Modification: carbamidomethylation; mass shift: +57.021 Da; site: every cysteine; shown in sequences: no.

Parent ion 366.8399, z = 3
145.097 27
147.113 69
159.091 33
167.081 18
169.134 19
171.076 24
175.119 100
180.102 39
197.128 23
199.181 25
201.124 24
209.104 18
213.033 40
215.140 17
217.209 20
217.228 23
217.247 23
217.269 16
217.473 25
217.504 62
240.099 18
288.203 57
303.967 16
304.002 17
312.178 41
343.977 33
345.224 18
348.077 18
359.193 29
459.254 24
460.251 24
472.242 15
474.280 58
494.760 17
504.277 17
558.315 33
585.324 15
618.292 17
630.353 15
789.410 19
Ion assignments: 175.12 is y1 +R, 312.18 is y2 +H, 459.25 is y3 +F, 558.32 is y4 +V
Candidates, best first: {"TM(+15.99)YEVFHR": "98%"}
Formula: C49H71N13O14S; Theoretical neutral mass: 1097.4964 Da; Precursor error: +1.3 ppm; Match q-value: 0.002; Taxon: Bos taurus; Residues the ladder does not order: T1-E4

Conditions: The sample was obtained from Bos taurus. Recorded for this sample: material: hypothalamic arcuate nucleus. Enzymatic digestion was performed using trypsin. The measurements used Q Exactive HF as the mass spectrometer and HCD for fragmentation.